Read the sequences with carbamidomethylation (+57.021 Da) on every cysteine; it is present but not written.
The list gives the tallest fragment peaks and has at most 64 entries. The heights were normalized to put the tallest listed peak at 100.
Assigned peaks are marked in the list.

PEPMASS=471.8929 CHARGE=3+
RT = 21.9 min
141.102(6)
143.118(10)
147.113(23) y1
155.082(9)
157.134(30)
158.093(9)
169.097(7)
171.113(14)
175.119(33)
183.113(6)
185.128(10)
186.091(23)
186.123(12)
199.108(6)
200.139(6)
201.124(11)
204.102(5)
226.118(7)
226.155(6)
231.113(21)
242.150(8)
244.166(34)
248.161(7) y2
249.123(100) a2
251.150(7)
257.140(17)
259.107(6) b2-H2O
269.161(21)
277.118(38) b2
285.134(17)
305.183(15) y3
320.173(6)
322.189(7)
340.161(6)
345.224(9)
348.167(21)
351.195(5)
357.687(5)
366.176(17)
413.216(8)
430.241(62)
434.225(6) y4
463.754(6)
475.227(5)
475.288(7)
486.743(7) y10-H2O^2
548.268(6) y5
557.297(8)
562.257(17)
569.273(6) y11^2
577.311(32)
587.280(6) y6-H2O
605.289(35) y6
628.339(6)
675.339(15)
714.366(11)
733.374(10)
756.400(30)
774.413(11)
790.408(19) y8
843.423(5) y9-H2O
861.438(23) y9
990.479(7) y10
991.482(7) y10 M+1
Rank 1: FEFEAGKGNEGTK
Match confidence: 0.99
Runners-up: none found
PTMs: none; Theoretical neutral mass: 1412.6572 Da; Bond coverage: 10 of 12; Protein match: Uncharacterized protein (MMYC01_202803, A0A175VVN0); Protein positions: 35-47; Species: Madurella mycetomatis; Observed mass: 1412.657 Da
Apparently also in the isolation window: EVHFPTGR [z=2] - 175.119 is y1, 366.176 is b3, 430.241 is y4, 577.311 is y5, 714.366 is y6

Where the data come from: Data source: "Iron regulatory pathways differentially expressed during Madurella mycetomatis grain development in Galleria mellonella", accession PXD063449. The sample originates from Madurella mycetomatis. Recorded for this sample: strain: MM55; material: mycelia; treatment: iron limitation; time: 7 days; medium: iron-deplete yeast nitrogen base with glucose and glutamine, pH 6.5; extract: SDS lysate, FASP tryptic digest. Protease used: trypsin. Measured on Q Exactive (HCD).